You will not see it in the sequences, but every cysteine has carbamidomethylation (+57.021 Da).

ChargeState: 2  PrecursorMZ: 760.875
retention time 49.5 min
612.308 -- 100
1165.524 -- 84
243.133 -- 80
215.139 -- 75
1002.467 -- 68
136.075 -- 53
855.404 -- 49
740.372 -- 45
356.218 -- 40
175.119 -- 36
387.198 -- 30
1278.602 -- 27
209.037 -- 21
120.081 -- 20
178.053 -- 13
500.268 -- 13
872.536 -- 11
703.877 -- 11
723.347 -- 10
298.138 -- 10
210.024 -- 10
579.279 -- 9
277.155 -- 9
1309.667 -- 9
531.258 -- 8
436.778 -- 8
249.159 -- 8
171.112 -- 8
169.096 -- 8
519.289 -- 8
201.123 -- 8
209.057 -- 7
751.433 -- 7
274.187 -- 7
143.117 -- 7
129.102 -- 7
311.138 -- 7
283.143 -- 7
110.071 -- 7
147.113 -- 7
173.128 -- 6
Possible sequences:
#1 EIIYFDQPGAPDR | 99%
Formula: C69H101N17O22
Matched intensity: 80%
Bonds covered: 8 of 12
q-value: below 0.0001
Source protein: Galactose-1-phosphate uridylyltransferase (RAM_42780, A0A9R0UDQ2)
Residues the ladder does not order: E1-I2, P8-A10, P11-D12
What each peak is:
120.08  imm(F)
136.08  imm(Y)
169.10  int(AP)
175.12  y1
215.14  a2
243.13  b2
249.16  int(IY-CO)
277.16  int(IY)
283.14  int(YF-CO)
311.14  int(YF)
356.22  b3
387.20  y3
519.29  b4
612.31  y6
723.35  y7-NH3
740.37  y7
855.40  y8
1002.47  y9
1165.52  y10
1278.60  y11

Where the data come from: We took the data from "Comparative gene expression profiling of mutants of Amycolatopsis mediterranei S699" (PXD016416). The sample was taken from Amycolatopsis mediterranei S699. Sample conditions: material: cells. Digestion: trypsin. Acquisition instrument: Q Exactive.